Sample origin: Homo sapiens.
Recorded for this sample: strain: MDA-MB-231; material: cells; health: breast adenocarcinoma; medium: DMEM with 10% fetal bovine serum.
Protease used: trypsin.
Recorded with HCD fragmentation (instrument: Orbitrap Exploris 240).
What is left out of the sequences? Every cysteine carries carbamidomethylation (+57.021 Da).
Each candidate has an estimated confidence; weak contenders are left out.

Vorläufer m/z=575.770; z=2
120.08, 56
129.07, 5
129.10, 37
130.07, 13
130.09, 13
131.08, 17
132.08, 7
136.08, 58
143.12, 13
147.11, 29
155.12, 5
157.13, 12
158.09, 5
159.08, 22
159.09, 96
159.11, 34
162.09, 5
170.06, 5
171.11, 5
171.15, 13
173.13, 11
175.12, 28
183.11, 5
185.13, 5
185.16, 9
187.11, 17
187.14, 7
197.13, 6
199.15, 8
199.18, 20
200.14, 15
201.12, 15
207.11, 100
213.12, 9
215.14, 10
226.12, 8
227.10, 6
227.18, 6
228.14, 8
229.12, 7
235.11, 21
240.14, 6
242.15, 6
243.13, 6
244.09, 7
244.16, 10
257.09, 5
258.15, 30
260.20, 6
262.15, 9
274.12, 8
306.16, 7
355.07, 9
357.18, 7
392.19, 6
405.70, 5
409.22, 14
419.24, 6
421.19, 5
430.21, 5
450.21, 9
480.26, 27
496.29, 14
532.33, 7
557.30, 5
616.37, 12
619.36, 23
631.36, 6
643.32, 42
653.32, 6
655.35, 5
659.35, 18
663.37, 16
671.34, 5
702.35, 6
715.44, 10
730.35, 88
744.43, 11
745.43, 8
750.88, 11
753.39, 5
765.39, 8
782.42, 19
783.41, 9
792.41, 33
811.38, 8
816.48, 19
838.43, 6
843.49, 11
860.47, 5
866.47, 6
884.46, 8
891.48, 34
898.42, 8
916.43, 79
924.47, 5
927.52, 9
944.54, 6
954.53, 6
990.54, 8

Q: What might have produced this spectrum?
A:
- SFWSYAFSR (0.99)

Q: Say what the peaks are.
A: 175.12: y1 | 262.15: y2 | 409.22: y3 | 480.26: y4 | 643.32: y5 | 730.35: y6 | 916.43: y7 | 235.11: b2 | 421.19: b3 | 158.09: y1-NH3 | 392.19: y3-NH3 | 898.42: y7-H2O | 450.21: y7-NH3^2+ | 207.11: a2 | 274.12: internal WS | 120.08: immonium F | 136.08: immonium Y | 159.09: immonium W

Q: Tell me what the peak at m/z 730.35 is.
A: m/z 730.35, ion y6, the last 6 residues (SYAFSR), charge 1+.

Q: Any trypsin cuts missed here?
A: It has none.

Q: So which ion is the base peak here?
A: At m/z 207.11 the ion is a2, which denotes the first 2 residues (SF), charge 1+, minus CO.

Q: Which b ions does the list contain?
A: b2 and b3.